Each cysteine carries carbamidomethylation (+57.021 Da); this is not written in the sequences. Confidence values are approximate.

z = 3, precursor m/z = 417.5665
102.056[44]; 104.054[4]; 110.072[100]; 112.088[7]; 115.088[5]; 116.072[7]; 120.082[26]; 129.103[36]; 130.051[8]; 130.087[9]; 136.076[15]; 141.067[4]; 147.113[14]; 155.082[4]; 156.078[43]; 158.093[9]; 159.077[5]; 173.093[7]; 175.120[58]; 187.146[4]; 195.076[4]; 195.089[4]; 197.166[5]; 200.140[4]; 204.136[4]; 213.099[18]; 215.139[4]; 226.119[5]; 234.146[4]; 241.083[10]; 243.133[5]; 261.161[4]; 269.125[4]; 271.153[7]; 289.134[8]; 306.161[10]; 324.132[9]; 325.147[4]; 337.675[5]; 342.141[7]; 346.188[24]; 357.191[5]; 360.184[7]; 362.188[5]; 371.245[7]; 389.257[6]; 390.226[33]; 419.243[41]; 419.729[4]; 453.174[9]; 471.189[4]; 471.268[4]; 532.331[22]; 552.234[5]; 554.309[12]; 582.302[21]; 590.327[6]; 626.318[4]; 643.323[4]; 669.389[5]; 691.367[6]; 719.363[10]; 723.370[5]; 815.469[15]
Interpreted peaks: 175.120 (y1), 306.161 (y2), 419.243 (y3), 532.331 (y4), 669.389 (y5), 590.327 (y9 2+), 357.191 (b3), 582.302 (b5), 719.363 (b6), 360.184 (b6 2+), 158.093 (y1-NH3), 289.134 (y2-NH3), 173.093 (a2), 554.309 (a5), 691.367 (a6), 102.056 (immonium E), 104.054 (immonium M), 110.072 (immonium H), 112.088 (immonium R-NH3)
ID: AERPQHLIMR [confident]
Mods: none | Chemical formula: C53H91N19O14S | Explained intensity: 48% | Backbone bonds with an ion: 7 of 9 | Protein: Ribonucleoside-diphosphate reductase (RNR1, Q5A0N3) | Residues: 164-173 | Protein's organism: Candida albicans | Peptide ends: one end was not made by the enzyme

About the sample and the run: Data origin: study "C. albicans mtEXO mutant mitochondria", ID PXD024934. Sample: Candida albicans. Sample details: material: isolated mitochondria; extract: FASP trypsin digest. Cleaved with trypsin. MS/MS on LTQ Orbitrap Elite, fragmentation by HCD.